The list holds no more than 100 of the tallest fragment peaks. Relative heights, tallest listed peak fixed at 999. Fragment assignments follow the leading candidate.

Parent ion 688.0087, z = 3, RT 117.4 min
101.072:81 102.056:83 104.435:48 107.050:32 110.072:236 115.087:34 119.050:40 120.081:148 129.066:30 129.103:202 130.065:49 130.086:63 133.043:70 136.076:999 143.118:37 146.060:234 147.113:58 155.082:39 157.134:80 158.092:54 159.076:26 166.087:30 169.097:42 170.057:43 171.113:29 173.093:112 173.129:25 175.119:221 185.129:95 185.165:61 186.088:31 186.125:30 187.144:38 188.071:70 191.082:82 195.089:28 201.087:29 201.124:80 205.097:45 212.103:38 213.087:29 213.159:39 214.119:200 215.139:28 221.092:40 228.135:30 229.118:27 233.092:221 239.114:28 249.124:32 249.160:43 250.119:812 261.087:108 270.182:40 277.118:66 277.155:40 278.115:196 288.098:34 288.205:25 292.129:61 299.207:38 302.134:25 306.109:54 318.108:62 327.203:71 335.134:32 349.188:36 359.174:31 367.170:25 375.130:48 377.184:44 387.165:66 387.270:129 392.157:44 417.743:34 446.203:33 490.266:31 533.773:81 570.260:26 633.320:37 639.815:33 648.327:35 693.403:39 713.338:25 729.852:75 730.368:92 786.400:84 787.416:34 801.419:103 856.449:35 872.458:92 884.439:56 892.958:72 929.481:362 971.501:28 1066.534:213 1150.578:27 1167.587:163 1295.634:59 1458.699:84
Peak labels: 101.072 immonium Q; 110.072 immonium H; 129.066 GA internal; 136.076 immonium Y; 158.092 y1-NH3; 175.119 y1; 185.165 VI-CO internal; 186.088 AN internal; 195.089 HG internal; 213.159 VI internal; 214.119 GGV internal; 221.092 YG internal; 239.114 TH internal; 249.160 IY-CO internal; 250.119 a2; 261.087 b2-NH3; 270.182 GVI internal; 277.155 IY internal; 278.115 b2; 288.205 y2; 292.129 YQ internal; 318.108 b3-NH3; 327.203 GGVI internal; 335.134 b3; 367.170 QTH internal; 375.130 b4-NH3; 377.184 YGGV internal; 387.270 y3; 392.157 b4; 533.773 y10^2; 639.815 y12-NH3^2; 648.327 y12^2; 729.852 y13^2; 786.400 y14^2; 801.419 y7; 872.458 y8; 884.439 y17-NH3^2; 892.958 y17^2; 929.481 y9; 1066.534 y10; 1167.587 y11; 1295.634 y12; 1458.699 y13
Peptide candidates:
  NYGGVIYQTHGAANNDVLR (confident, 99%)
Modifications: none
Molecular formula: C89H136N28O29
Calculated monoisotopic mass: 2061.0028 Da
Precursor error: +0.7 ppm
Bonds covered: 14 of 18
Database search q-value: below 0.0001
Protein: Oligopeptide ABC transporter, oligopeptide-binding protein (L490_3575, A0ABR4RJC3)
Position in protein: 236-254
Species: Bordetella bronchiseptica
Measured neutral mass: 2061.004 Da
Stretches of unproven order: N1-Y2, A13-D16

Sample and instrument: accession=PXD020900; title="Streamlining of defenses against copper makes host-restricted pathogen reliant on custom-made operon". Origin (species): Bordetella bronchiseptica. The sample: material: cells; medium: Stainer-Scholte medium. Proteolytic enzyme: trypsin. Spectra were acquired on Q Exactive.